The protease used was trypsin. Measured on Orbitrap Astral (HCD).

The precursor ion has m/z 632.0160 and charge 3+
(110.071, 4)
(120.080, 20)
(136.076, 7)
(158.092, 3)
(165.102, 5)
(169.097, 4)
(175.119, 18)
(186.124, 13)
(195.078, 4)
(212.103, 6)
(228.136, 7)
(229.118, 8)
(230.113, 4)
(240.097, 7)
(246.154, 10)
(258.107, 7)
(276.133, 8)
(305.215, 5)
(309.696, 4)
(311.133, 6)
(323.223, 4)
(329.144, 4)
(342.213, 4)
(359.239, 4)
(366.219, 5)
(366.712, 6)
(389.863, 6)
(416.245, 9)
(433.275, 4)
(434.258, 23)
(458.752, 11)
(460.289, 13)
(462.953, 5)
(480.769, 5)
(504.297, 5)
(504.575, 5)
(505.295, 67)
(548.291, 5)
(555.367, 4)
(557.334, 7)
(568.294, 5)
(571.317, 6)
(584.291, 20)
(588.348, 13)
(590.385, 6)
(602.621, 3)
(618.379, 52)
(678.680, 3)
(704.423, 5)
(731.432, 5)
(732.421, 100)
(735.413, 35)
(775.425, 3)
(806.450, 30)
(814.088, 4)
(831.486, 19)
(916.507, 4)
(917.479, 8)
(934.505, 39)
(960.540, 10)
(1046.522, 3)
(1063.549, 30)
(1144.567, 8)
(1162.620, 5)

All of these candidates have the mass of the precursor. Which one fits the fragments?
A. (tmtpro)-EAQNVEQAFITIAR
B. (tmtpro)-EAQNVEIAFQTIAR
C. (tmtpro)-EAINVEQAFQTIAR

Chosen: C ((tmtpro)-EAINVEQAFQTIAR).

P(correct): 99%
Identified fragments:
120.080	imm. F
158.092	y1-NH3
175.119	y1
212.103	QT-H2O internal
228.136	IN internal
229.118	VE internal
230.113	QT internal
240.097	EQ-H2O internal
246.154	y2
258.107	EQ internal
276.133	FQ internal
305.215	intact tag
311.133	EQA-H2O internal
329.144	EQA internal
342.213	y3-NH3
359.239	y3
434.258	b1
458.752	y8-H2O++
460.289	y4
505.295	b2
571.317	y5-NH3
588.348	y5
590.385	a3
618.379	b3
704.423	a4
732.421	b4
735.413	y6
806.450	y7
831.486	b5
916.507	y8-H2O
917.479	y8-NH3
934.505	y8
960.540	b6
1046.522	y9-NH3
1063.549	y9
1162.620	y10